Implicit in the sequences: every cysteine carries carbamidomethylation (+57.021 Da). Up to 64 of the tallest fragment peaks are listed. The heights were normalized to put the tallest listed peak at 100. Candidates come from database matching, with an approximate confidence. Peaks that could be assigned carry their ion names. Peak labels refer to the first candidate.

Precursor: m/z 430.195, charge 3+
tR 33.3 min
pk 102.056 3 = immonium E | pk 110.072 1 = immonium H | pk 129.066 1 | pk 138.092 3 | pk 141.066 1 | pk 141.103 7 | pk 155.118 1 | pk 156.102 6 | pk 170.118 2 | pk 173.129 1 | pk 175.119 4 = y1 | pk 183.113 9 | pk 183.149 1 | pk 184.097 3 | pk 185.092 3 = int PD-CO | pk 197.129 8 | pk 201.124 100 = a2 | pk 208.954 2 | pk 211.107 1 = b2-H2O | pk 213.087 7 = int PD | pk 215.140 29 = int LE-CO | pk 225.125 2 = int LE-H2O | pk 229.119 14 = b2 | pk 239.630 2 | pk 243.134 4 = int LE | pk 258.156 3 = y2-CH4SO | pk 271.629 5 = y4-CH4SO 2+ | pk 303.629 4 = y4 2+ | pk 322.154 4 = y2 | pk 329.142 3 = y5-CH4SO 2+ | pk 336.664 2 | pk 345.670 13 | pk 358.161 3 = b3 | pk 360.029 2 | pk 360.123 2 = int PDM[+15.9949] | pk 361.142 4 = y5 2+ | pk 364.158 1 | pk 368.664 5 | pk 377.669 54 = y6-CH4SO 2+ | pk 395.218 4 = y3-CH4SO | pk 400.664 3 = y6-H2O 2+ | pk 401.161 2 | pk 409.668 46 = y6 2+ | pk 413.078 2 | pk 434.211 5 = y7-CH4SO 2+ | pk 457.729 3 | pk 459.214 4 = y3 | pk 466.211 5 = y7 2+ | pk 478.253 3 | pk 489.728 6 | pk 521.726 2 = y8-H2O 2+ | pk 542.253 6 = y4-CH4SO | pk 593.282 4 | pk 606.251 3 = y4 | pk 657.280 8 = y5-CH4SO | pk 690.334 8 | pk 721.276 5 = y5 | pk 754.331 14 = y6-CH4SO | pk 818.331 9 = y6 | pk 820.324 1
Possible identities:
  DLELPDM[+15.9949]HM[+15.9949]R	99%
PTMs: oxidation on M7 and oxidation on M9; Share of listed intensity explained: 79%; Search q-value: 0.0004; Protein match: Polyhomeotic-like protein 2 (PHC2, Q8IXK0); Position in protein: 768-777; Measured neutral mass: 1287.563 Da; Order not shown by the fragments: D1-L2

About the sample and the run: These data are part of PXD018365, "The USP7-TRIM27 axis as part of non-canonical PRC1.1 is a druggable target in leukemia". The sample under study is from Homo sapiens. The sample: strain: K562; genotype: expressing GFP-RING1B; treatment: vehicle (DMSO); extract: GFP-Trap pull-down. Cleavage enzyme: trypsin. The spectra come from Q Exactive, and fragmentation was by HCD.